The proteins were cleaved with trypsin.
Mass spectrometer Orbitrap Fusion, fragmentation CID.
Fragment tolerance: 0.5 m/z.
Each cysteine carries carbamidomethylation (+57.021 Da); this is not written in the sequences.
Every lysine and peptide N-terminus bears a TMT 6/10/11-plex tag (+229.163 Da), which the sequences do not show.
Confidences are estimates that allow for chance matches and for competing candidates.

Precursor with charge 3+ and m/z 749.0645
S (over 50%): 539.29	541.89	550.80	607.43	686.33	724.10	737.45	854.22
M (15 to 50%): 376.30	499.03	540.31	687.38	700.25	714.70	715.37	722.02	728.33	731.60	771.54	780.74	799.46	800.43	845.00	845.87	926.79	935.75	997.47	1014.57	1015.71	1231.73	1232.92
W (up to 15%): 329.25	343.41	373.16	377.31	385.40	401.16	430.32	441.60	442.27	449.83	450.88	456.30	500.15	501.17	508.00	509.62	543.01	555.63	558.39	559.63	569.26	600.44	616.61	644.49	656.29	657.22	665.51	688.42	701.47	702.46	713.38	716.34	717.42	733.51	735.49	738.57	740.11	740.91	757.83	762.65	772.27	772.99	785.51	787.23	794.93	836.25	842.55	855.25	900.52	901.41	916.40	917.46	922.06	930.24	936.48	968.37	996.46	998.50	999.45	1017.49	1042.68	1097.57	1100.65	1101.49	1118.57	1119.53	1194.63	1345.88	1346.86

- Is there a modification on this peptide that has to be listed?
  Yes (oxidation on M14).

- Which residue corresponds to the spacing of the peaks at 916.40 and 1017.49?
  The gap amounts to 101.09; the matching residue is threonine (T) at residue mass 101.05.

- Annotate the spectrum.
  y1 = 376.30, y2 = 539.29, y3 = 686.33, y4 = 799.46, y5 = 900.52, y6 = 1014.57, y6 2+ = 508.00, y9 2+ = 665.51, b1 = 329.25, b3 = 501.17, b5 = 700.25, b7 = 916.40, b8 = 1017.49, b9 = 1118.57, b10 = 1231.73, b12 2+ = 724.10, b13 2+ = 780.74, b14 2+ = 854.22, b15 2+ = 935.75, y6-NH3 = 997.47, b9-H2O 2+ = 550.80, b10-H2O 2+ = 607.43, b13-H2O 2+ = 771.54, b14-H2O 2+ = 845.00, y1 isotope = 377.31, y2 isotope = 540.31, y3 isotope = 687.38, y4 isotope = 800.43, b7 isotope = 917.46, y6-NH3 isotope = 998.50, y6 isotope = 1015.71, b10 isotope = 1232.92

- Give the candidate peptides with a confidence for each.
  {"VDGQASETTLNTLM[Oxidation]YK": "99%"}